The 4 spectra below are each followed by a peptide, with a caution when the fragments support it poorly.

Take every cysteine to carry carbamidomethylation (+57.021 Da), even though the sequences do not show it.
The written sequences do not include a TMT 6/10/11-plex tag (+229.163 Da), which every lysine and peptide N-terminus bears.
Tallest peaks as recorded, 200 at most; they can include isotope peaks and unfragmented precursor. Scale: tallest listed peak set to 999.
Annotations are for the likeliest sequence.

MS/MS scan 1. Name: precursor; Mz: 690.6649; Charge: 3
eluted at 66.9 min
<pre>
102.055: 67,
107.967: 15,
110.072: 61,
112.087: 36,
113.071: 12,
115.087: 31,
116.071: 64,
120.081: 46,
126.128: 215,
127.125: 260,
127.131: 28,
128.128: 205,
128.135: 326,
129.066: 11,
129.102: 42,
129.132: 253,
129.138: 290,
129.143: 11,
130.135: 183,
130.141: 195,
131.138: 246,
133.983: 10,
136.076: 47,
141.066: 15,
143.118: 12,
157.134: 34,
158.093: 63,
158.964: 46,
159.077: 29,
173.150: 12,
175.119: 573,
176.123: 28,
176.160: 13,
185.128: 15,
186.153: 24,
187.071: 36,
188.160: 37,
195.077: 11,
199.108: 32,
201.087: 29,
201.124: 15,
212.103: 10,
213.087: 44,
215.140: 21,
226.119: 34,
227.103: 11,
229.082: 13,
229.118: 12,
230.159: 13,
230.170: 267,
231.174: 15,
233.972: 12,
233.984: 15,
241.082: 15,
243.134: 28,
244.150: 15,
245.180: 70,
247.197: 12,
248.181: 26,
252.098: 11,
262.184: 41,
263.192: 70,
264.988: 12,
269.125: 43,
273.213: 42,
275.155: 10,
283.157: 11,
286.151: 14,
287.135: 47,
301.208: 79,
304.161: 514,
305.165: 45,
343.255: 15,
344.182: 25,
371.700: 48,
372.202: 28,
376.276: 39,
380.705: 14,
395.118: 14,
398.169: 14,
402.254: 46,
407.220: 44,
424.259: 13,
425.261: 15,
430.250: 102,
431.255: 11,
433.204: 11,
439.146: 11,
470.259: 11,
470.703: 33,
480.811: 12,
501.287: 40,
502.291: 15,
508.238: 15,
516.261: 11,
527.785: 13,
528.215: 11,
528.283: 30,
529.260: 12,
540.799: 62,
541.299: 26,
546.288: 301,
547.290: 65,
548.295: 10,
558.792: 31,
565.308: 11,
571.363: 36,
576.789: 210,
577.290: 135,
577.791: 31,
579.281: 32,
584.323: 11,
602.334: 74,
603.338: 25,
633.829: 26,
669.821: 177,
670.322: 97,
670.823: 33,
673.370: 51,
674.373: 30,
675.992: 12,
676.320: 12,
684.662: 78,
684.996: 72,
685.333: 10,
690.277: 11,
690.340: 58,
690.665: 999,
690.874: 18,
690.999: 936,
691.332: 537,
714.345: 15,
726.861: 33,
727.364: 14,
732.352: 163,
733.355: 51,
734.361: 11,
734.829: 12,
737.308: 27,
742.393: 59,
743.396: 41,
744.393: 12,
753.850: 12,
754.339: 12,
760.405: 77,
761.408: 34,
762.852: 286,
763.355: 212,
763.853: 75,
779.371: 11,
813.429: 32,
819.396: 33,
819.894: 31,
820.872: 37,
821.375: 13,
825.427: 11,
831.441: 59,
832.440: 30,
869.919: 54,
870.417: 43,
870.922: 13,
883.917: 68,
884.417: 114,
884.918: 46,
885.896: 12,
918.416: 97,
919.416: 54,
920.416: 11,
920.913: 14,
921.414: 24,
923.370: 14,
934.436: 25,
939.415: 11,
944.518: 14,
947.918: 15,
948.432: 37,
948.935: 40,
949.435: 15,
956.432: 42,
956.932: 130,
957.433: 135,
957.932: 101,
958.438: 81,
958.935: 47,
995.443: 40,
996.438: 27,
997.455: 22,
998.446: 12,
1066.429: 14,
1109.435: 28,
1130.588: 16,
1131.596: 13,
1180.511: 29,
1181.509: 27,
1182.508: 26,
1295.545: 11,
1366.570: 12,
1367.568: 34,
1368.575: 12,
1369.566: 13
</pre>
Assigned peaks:
- y1, 175.12
- y2, 304.16
- y3, 433.20
- y4, 546.29
- y6, 732.35
- y8, 918.42
- y9^2+, 528.22
- y14^2+, 734.83
- y16^2+, 820.87
- b1, 301.21
- b2, 430.25
- b3, 501.29
- b4, 602.33
- b5, 673.37
- b6, 760.41
- b7, 831.44
- b8, 944.52
- y1-NH3, 158.09
- y2-H2O, 286.15
- y2-NH3, 287.14
- y4-H2O, 528.28
- y4-NH3, 529.26
- y6-H2O, 714.35
- y10-NH3, 1109.44
- b4-H2O, 584.32
- b6-H2O, 742.39
- b7-H2O, 813.43
- a1, 273.21
- a2, 402.25
- precursor-H2O^3+, 684.66
- precursor^3+, 690.67
- internal AS-H2O, 141.07
- internal AL-CO, 157.13
- internal AS, 159.08
- internal AL, 185.13
- internal AD, 187.07
- internal EA, 201.09
- internal DL-CO, 201.12
- internal LE-CO, 215.14
- internal DL, 229.12
- internal LE, 243.13
- internal AD[Cation:Na]AD, 395.12
- Imm-E, 102.06
- Imm-R-NH3, 112.09
- whole tag, 230.17
- reporter, 126.13
- reporter, 127.13
- reporter, 127.13
- reporter, 128.13
- reporter, 128.14
- reporter, 129.13
- reporter, 129.14
- reporter, 129.14
- reporter, 130.14
- reporter, 130.14
- reporter, 131.14
- y1 13C, 176.12
- whole tag 13C, 231.17
- y2 13C, 305.17
- b2 13C, 431.26
- b3 13C, 502.29
- y4 13C, 547.29
- y4 13C2, 548.30
- b4 13C, 603.34
- b5 13C, 674.37
- precursor-H2O^3+ 13C, 685.00
- precursor-H2O^3+ 13C2, 685.33
- precursor^3+ 13C, 691.00
- precursor^3+ 13C2, 691.33
- y6 13C, 733.36
- y6 13C2, 734.36
- b6-H2O 13C, 743.40
- b6-H2O 13C2, 744.39
- b6 13C, 761.41
- y16^2+ 13C, 821.38
- b7 13C, 832.44
- y8 13C, 919.42
- y8 13C2, 920.42
First choice: AEATASALADADADLEER + a sodium ion in place of a proton (+21.982 Da) (site open) - 0.90
Precursor neutral mass: 2068.973 Da

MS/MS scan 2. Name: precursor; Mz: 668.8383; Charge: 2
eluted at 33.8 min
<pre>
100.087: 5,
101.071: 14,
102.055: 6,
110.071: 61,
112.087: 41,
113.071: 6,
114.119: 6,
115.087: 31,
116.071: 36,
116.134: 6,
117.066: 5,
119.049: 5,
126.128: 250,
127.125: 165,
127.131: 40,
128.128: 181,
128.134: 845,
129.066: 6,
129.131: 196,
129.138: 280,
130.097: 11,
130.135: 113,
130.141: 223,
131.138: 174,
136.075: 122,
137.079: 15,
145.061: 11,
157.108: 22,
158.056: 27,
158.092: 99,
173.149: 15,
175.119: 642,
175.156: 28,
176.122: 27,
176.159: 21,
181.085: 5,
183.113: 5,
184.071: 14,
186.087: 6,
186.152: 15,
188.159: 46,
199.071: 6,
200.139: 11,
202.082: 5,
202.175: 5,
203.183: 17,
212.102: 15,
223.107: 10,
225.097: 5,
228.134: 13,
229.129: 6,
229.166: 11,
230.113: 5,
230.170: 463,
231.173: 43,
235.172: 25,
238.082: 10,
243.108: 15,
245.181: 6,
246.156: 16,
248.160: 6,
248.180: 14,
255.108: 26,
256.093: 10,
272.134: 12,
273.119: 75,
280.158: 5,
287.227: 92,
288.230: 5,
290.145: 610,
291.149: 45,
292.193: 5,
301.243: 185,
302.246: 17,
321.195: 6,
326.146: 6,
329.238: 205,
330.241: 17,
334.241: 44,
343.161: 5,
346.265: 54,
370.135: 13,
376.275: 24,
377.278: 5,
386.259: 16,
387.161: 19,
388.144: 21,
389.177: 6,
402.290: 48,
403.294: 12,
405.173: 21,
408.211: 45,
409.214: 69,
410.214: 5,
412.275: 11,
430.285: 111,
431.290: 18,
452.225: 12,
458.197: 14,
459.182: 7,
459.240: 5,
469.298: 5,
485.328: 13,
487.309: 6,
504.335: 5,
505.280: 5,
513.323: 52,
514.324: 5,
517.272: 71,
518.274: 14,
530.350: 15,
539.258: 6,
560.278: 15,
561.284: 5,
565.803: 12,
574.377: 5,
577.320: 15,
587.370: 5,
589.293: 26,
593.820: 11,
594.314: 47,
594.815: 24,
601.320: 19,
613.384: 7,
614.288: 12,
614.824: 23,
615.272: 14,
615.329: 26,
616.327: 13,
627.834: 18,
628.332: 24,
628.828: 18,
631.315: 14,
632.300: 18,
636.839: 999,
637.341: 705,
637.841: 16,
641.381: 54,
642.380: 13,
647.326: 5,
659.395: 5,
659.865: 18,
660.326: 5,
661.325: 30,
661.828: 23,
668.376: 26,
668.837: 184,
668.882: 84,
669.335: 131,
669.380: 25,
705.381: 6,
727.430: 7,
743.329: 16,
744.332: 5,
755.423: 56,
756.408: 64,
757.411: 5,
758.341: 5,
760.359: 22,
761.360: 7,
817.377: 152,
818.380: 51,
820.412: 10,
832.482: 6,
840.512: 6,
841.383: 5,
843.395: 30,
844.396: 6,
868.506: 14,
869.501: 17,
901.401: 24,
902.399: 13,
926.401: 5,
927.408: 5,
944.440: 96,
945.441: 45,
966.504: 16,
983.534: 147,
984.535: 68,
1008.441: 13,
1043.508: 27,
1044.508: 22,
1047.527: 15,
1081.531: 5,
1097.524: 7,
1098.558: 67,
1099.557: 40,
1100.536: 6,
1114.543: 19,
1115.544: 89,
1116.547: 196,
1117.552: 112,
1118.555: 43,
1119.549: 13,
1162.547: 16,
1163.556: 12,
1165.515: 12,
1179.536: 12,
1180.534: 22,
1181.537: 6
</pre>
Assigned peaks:
- y1, 175.12
- y2, 290.15
- y3, 405.17
- y5, 632.30
- y6, 760.36
- y8, 1008.44
- b1, 329.24
- b2, 430.29
- b3, 577.32
- b4, 705.38
- b7, 1047.53
- b8, 1162.55
- y1-H2O, 157.11
- y1-NH3, 158.09
- y2-H2O, 272.13
- y2-NH3, 273.12
- y3-H2O, 387.16
- y3-NH3, 388.14
- y5-H2O, 614.29
- y5-NH3, 615.27
- y6-NH3, 743.33
- y7-CH4SO, 843.40
- y8-CH4SO, 944.44
- b2-H2O, 412.28
- b3-CH4SO, 513.32
- b4-CH4SO, 641.38
- b5-CH4SO, 755.42
- b6-CH4SO, 868.51
- b7-CH4SO, 983.53
- b8-CH4SO, 1098.56
- a1, 301.24
- a2, 402.29
- precursor-CH4SO^2+, 636.84
- precursor-NH3^2+, 660.33
- precursor^2+, 668.84
- internal NLN[Deamidated], 343.16
- Imm-Q, 101.07
- Imm-R-NH3, 112.09
- whole tag, 230.17
- reporter, 126.13
- reporter, 127.13
- reporter, 127.13
- reporter, 128.13
- reporter, 128.13
- reporter, 129.13
- reporter, 129.14
- reporter, 130.14
- reporter, 130.14
- reporter, 131.14
- y1 13C, 176.12
- whole tag 13C, 231.17
- y2 13C, 291.15
- a1 13C, 302.25
- b1 13C, 330.24
- a2 13C, 403.29
- b2 13C, 431.29
- b3-CH4SO 13C, 514.32
- precursor-CH4SO^2+ 13C, 637.34
- precursor-CH4SO^2+ 13C2, 637.84
- b4-CH4SO 13C, 642.38
- precursor^2+ 13C, 669.34
- y6-NH3 13C, 744.33
- y6 13C, 761.36
- y7-CH4SO 13C, 844.40
- y8-CH4SO 13C, 945.44
- b7-CH4SO 13C, 984.54
- b8-CH4SO 13C, 1099.56
- b8 13C, 1163.56
First choice: VTM[Oxidation]QNLN[Deamidated]DR - 0.98
Molecular formula: C51[13C]4H94N15[15N]O20S; Precursor neutral mass: 1335.662 Da

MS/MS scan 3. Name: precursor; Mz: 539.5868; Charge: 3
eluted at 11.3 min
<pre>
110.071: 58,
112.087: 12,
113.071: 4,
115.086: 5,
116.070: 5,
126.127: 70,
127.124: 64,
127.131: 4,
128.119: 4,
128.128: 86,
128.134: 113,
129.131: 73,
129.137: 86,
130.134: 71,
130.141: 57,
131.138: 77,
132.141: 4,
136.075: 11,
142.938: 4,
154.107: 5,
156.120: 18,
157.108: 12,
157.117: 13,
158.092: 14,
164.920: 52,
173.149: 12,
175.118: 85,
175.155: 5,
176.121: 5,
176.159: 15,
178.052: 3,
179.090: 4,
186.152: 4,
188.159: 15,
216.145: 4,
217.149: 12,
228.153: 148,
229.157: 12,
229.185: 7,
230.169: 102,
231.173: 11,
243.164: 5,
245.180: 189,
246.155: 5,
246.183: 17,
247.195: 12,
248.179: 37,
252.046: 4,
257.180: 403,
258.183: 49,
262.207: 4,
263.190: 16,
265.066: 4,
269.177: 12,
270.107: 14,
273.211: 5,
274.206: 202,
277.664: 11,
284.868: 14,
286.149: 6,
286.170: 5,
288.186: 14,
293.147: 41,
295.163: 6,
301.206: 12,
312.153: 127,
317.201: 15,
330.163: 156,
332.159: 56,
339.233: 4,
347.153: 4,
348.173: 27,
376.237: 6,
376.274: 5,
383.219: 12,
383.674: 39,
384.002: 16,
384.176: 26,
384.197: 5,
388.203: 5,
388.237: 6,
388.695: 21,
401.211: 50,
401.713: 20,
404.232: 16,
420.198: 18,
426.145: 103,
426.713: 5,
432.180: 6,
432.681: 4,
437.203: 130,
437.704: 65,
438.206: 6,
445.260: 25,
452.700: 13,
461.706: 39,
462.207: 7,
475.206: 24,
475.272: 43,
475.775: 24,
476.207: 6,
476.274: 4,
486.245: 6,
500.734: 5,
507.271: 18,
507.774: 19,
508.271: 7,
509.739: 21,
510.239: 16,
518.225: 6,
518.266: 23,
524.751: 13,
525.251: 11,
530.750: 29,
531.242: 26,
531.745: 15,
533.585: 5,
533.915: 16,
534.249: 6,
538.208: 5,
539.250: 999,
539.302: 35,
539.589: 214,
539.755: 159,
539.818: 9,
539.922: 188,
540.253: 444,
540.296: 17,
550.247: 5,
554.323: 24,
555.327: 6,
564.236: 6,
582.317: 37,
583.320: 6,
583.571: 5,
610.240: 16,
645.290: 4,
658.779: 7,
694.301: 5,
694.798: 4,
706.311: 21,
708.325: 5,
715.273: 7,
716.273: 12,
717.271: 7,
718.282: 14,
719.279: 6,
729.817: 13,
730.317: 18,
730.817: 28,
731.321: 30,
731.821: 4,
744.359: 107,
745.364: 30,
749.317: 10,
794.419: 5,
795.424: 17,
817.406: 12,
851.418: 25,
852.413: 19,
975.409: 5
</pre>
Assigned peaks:
- y1, 175.12
- y4, 518.27
- y6, 744.36
- y9^2+, 518.23
- y12^2+, 658.78
- b1, 301.21
- b2, 388.24
- b3, 445.26
- b4, 582.32
- b7^2+, 437.20
- b9^2+, 550.25
- y1-H2O, 157.11
- y1-NH3, 158.09
- y2-NH3, 286.15
- y7-H2O^2+, 432.18
- a1, 273.21
- a4, 554.32
- precursor-H2O^3+, 533.59
- precursor-NH3^3+, 533.92
- precursor^3+, 539.59
- Imm-H, 110.07
- Imm-R-NH3, 112.09
- whole tag, 230.17
- reporter, 126.13
- reporter, 127.12
- reporter, 127.13
- reporter, 128.13
- reporter, 128.13
- reporter, 129.13
- reporter, 129.14
- reporter, 130.13
- reporter, 130.14
- reporter, 131.14
- reporter 13C, 132.14
- y1 13C, 176.12
- whole tag 13C, 231.17
- y7-H2O^2+ 13C, 432.68
- b7^2+ 13C, 437.70
- b7^2+ 13C2, 438.21
- precursor-NH3^3+ 13C, 534.25
- precursor^3+ 13C, 539.92
- a4 13C, 555.33
- b4 13C, 583.32
- y6 13C, 745.36
First choice: ASGHPGDPESQQR, carrying a sodium ion in place of a proton (+21.982 Da) at an undetermined site - 0.90
Precursor neutral mass: 1615.739 Da

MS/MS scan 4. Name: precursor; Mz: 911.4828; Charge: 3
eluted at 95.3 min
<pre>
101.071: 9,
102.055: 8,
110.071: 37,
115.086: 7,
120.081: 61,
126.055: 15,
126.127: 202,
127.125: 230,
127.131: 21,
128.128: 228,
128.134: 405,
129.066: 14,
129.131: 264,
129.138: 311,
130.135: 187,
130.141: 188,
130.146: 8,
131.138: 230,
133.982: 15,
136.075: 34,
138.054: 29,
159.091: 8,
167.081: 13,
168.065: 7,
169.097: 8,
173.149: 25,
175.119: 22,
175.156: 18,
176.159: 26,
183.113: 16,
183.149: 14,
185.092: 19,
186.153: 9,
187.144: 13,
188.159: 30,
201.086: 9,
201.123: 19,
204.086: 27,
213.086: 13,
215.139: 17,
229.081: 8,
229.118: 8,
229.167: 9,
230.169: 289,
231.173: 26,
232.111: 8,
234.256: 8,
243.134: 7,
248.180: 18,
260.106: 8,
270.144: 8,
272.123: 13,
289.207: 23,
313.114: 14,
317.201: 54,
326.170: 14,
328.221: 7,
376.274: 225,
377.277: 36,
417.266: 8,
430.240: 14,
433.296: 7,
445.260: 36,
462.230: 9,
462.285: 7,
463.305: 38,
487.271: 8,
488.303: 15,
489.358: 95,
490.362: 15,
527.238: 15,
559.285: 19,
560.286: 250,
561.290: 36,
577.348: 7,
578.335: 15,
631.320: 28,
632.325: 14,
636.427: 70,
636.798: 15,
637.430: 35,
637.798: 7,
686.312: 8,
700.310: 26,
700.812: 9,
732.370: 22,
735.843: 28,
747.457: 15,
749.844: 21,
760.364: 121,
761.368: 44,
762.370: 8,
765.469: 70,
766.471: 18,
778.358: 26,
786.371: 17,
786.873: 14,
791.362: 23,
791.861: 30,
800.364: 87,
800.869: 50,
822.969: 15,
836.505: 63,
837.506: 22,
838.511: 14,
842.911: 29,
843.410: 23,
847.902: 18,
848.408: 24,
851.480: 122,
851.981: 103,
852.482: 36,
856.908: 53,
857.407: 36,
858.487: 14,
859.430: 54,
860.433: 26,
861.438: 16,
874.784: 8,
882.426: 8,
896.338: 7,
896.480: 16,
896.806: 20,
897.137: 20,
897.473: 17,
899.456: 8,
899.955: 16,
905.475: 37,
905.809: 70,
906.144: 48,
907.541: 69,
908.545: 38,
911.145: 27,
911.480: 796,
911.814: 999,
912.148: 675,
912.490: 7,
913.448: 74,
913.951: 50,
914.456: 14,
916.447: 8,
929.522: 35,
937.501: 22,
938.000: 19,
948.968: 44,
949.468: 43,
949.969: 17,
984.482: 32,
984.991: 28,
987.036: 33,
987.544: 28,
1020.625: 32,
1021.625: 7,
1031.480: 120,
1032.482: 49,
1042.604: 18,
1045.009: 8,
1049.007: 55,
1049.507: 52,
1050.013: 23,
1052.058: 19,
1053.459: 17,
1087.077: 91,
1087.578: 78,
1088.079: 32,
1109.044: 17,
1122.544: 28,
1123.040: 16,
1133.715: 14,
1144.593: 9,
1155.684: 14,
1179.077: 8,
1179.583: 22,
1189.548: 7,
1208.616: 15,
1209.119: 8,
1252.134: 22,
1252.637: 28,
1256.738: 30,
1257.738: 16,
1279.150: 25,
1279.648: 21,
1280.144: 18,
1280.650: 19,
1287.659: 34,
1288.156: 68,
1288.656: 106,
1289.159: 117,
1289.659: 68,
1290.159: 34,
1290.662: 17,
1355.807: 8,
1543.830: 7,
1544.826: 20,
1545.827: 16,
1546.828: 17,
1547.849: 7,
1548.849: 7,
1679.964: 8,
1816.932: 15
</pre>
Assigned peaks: none
First choice: no confident match
Precursor neutral mass: 2731.427 Da

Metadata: The material is from Mus musculus. Affinity purification of biotin-tagged PI3K p110δ from primary mouse CD4+ T cells, compared with control purifications from BirA-only mice, identifies the p110δ interactome. Purifications from unstimulated and TCR-stimulated cells were compared, and the interactome of naïve CD4+ T cells was compared with that of IL-2-expanded T cell blasts. Three independent experiments were TMT10plex-labelled and pooled. Recorded for this sample: material: CD4+ T cell blasts; extract: streptavidin affinity purification; mixed: p110δ-AviTag vs control pull-down, unstimulated vs TCR-stimulated. The proteins underwent trypsin digestion. Instrument: Q Exactive Plus, HCD.